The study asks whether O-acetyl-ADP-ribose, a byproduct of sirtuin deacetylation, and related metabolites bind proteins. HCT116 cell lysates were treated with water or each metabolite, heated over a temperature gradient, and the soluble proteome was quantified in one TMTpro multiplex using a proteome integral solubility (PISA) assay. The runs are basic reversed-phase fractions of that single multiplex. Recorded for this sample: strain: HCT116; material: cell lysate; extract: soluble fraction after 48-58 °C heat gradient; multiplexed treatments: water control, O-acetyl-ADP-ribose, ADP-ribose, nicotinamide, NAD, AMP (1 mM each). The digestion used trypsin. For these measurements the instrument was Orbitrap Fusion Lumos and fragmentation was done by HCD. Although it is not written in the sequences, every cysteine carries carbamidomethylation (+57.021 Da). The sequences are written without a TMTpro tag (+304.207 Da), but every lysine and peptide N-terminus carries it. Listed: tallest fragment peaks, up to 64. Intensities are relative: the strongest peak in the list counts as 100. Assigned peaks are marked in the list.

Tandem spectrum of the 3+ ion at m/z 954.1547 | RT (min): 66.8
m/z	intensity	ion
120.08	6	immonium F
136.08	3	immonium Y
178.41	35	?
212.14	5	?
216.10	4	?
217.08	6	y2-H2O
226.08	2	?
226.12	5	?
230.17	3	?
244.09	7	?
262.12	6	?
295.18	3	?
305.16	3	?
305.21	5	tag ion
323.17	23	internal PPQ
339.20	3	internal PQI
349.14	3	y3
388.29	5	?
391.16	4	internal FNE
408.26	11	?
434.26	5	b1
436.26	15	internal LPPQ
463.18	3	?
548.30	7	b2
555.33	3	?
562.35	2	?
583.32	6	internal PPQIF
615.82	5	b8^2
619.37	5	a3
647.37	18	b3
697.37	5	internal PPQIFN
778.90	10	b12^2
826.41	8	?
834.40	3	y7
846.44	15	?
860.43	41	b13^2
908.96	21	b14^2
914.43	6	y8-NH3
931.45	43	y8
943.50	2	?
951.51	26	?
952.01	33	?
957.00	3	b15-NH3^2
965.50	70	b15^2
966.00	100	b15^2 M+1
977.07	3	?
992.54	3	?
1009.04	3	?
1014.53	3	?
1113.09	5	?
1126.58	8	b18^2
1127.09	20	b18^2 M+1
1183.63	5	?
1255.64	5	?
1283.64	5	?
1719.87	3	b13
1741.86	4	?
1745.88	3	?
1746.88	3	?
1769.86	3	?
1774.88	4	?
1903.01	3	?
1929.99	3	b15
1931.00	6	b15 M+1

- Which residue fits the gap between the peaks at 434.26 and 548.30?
  The difference is 114.04, which corresponds to asparagine (N), residue mass 114.04.

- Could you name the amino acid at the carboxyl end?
  That is serine (S).

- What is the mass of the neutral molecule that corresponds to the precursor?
  The m/z less the proton mass (1.00728), all multiplied by 3, is 2859.442 Da.

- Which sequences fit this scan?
  ENVPENSRPATGYPLPPQIFNES
How sure: secure, 99%
Alternative assignments: -